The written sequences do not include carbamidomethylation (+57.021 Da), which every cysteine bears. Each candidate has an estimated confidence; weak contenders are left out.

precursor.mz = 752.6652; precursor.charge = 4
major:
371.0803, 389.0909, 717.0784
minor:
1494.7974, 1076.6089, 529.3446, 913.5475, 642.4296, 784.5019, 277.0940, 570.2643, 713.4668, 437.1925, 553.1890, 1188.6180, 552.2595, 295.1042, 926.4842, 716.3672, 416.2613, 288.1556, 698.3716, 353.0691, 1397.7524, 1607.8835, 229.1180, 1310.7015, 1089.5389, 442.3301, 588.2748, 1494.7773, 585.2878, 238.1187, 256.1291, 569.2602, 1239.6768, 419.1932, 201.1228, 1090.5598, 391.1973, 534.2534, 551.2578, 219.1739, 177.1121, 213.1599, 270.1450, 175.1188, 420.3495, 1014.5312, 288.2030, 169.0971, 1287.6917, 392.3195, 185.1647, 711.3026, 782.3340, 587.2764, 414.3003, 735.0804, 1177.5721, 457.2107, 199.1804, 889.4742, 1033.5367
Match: VEAEGVLLDYVVLLPSAYYEAALLQLR, probability 99%
Modified residues: none | Formula: C141H223N31O41 | Mass error: -0.0 ppm | Explained intensity: 39% | Protein match: Laminin subunit alpha-5 (LAMA5, O15230) | Location: 1000-1026 | Organism: Homo sapiens | Measured neutral mass: 3006.632 Da | Order not fixed by the main ion series: V1-E2, A3-V6, L8-D9
Assigned peaks:
- y13, 1494.7974
- y9, 1076.6089
- y4, 529.3446
- y8, 913.5475
- y5, 642.4296
- y7, 784.5019
- y6, 713.4668
- b11, 1188.6180
- b9, 926.4842
- y3, 416.2613
- b7, 698.3716
- y12, 1397.7524
- y14, 1607.8835
- b2, 229.1180
- y11, 1310.7015
- b10, 1089.5389
- b6, 585.2878
- int(PSA-18), 238.1187
- int(PSA), 256.1291
- y10, 1239.6768
- int(PSAY), 419.1932
- a2, 201.1228
- y1, 175.1188
- y2, 288.2030
- b12, 1287.6917
- int(PSAYYE), 711.3026

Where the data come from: The sample material stems from Homo sapiens. Experimental condition: material: kidney glomeruli (laser-microdissected, FFPE biopsy); clinical group: membranous nephropathy. Cleavage enzyme: trypsin. Instrument: Q Exactive.